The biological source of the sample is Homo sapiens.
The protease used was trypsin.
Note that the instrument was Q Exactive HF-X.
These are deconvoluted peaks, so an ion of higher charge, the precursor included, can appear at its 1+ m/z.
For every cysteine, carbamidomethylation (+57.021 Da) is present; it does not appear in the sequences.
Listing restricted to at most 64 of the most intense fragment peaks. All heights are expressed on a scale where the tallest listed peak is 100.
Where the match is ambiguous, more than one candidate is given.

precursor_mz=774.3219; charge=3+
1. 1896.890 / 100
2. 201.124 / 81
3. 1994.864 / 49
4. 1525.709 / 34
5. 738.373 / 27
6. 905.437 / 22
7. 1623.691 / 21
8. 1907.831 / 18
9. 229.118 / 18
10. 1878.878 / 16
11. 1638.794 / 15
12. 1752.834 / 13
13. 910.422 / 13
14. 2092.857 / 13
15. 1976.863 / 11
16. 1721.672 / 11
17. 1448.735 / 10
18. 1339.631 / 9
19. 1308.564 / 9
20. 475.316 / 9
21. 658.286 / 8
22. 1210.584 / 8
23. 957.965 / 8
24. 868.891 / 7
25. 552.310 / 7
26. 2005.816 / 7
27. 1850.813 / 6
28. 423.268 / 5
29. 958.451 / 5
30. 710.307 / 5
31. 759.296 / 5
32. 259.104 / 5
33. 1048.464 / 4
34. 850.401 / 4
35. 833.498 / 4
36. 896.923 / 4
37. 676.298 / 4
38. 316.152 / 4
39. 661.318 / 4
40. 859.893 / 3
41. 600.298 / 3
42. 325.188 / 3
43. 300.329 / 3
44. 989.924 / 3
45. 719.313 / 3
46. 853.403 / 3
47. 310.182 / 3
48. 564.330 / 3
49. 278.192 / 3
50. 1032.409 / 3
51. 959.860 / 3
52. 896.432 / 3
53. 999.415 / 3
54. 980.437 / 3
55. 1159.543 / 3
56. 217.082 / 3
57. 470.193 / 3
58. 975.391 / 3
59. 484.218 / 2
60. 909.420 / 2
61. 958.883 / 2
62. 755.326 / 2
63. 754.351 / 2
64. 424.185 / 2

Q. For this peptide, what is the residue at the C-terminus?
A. The residue is arginine (R).

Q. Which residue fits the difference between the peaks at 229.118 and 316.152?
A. The difference is 87.034, which corresponds to serine (S), residue mass 87.032.

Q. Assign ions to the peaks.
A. 310.182 = y2; 423.268 = y3; 552.310 = y4; 738.373 = y6; 853.403 = y7; 910.422 = y8; 1721.672 = y13; 2005.816 = y16; 2092.857 = y17; 229.118 = b2; 316.152 = b3; 600.298 = b6; 1308.564 = y11-H3PO4; 719.313 = y12-H3PO4 2+; 759.296 = y12-H2O 2+; 1623.691 = y13-H3PO4; 868.891 = y14-H3PO4 2+; 1850.813 = y15-H3PO4; 1907.831 = y16-H3PO4; 1994.864 = y17-H3PO4; 470.193 = b5-NH3; 201.124 = a2; 259.104 = int. SGN

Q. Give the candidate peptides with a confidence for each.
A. DLSGNLWER(+6)S(ph)S(ph)GDGEELER(+6) (high, 99%)

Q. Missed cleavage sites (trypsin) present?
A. Missed cleavages: none.

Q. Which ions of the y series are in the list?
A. y2, y3, y4, y6, y7, y8, y13, y16 and y17.